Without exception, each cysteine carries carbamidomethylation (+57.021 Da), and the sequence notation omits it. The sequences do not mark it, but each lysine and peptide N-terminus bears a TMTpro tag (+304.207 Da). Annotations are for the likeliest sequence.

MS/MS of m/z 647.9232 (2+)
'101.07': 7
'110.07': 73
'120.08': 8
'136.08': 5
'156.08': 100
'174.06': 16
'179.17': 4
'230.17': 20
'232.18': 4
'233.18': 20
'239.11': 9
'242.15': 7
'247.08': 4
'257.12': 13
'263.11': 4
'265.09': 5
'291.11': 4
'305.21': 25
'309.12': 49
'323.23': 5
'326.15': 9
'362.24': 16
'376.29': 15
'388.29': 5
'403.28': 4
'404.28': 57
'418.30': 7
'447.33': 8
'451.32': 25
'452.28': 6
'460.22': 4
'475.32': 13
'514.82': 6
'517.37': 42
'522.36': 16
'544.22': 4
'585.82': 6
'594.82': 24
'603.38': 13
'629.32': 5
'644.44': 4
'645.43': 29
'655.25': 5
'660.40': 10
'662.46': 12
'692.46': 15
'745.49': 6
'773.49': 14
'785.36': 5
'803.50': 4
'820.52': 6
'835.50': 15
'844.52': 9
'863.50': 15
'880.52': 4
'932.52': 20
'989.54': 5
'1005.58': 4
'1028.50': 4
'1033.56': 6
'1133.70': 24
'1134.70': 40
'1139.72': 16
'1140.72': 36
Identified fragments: 451.32 (y1 +K); 522.36 (y2 +A); 692.46 (y4 +GL); 820.52 (y5 +Q); 362.24 (b1 +G); 475.32 (b2 +I); 603.38 (b3 +Q); 660.40 (b4 +G); 773.49 (b5 +L); 844.52 (b6 +A); 803.50 (y5-NH3); 447.33 (a2); 745.49 (a5); 101.07 (immonium Q); 305.21 (intact tag)
Candidate peptides:
1. GIQGLAK | confident, 99%
Elemental formula: C46[13C]14H105N11[15N]4O15 | Precursor error: +4.1 ppm | Bond coverage: 6 of 6 | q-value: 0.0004 | From protein: Flap endonuclease 1 (FEN1, P39748) | Location: 2-8 | Taxon: Homo sapiens | Neutral mass: 1293.832 Da

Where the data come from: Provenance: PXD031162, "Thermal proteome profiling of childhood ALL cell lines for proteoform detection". Sample source (organism): Homo sapiens. Proteins were cut into peptides with trypsin. Mass spectrometer: Q Exactive HF. Fragmentation method: HCD.